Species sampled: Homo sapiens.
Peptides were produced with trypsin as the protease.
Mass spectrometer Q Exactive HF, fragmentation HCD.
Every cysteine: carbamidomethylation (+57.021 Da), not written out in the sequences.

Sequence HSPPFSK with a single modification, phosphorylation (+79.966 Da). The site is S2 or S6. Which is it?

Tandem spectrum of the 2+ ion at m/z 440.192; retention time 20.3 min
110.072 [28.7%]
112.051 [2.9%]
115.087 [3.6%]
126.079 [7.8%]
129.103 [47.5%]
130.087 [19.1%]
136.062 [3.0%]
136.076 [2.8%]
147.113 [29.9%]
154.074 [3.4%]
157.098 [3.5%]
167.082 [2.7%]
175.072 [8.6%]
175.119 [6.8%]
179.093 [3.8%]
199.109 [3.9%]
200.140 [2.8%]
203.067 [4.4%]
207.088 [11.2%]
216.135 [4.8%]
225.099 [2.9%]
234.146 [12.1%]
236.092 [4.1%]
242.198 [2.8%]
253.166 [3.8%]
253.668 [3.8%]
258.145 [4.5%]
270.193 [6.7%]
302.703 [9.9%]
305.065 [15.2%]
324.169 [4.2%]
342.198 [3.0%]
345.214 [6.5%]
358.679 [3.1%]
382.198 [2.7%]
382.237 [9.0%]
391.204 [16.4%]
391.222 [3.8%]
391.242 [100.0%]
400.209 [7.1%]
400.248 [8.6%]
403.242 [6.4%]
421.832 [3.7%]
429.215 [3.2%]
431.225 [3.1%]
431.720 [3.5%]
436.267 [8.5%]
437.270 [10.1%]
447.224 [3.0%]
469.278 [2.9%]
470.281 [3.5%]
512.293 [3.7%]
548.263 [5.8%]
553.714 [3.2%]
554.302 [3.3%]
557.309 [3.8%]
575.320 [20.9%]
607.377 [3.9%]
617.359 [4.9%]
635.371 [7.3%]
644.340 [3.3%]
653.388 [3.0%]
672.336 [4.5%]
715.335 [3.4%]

Evidence: y2 at 234.146, b2 at 305.065 and y5 at 575.320. Fits S2. Does not fit S6. HS[Phospho]PPFSK, modified at S2.

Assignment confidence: almost certain, 99%
Ions assigned: 147.11 = y1, 234.15 = y2, 575.32 = y5, 305.07 = b2, 129.10 = y1-H2O, 130.09 = y1-NH3, 216.14 = y2-H2O, 557.31 = y5-H2O, 644.34 = y6-H3PO4, 207.09 = b2-H3PO4, 548.26 = b5-H3PO4, 391.20 = precursor-H3PO4++, 429.22 = PPFS internal, 110.07 = imm. H